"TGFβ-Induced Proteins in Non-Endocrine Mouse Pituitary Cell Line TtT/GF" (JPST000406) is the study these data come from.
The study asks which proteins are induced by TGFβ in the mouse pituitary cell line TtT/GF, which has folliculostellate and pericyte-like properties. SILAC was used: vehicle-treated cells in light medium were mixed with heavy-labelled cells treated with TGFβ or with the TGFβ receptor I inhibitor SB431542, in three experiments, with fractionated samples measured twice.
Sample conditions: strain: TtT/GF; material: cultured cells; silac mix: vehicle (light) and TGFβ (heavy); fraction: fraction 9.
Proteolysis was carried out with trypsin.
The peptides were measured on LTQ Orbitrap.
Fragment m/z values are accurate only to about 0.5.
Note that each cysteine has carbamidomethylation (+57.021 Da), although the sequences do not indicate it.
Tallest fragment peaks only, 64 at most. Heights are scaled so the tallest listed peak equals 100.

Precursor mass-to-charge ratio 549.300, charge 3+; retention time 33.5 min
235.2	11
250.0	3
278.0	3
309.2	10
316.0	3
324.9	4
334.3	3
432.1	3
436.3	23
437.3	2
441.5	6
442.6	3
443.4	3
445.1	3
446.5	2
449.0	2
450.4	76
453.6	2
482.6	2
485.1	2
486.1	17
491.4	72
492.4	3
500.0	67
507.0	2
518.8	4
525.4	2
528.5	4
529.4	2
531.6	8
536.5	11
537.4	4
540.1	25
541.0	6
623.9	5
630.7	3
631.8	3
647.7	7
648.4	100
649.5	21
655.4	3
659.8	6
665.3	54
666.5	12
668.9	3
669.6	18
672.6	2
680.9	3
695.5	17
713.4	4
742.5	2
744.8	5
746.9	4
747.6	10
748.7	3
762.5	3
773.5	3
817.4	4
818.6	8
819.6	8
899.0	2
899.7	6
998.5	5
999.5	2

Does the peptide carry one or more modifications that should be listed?
Yes. To be listed: a heavy SILAC label on R1 and a heavy SILAC label on R13.

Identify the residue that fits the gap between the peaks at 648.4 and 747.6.
Gap 99.2: valine (V), residue mass 99.1.

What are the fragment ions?
309.2 = y2 +QR[+6.0201]; 648.4 = y5 +PLE; 747.6 = y6 +V; 491.4 = y8(2+) +PH; 668.9 = y11(2+) +PEE; 742.5 = y12(2+) +F; 536.5 = b4; 665.3 = b5 +E; 762.5 = b6 +P; 450.4 = b7(2+) +H; 998.5 = b8 +V; 500.0 = b8(2+); 669.6 = b11(2+) +PLE; 537.4 = b4 isotope; 649.5 = y5 isotope; 666.5 = b5 isotope; 748.7 = y6 isotope; 999.5 = b8 isotope

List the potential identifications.
R[+6.0201]FPEEPHVPLEQR[+6.0201] (99%)

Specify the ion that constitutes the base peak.
That peak, m/z 648.4, is y5: the last 5 residues (PLEQR), charge 1+.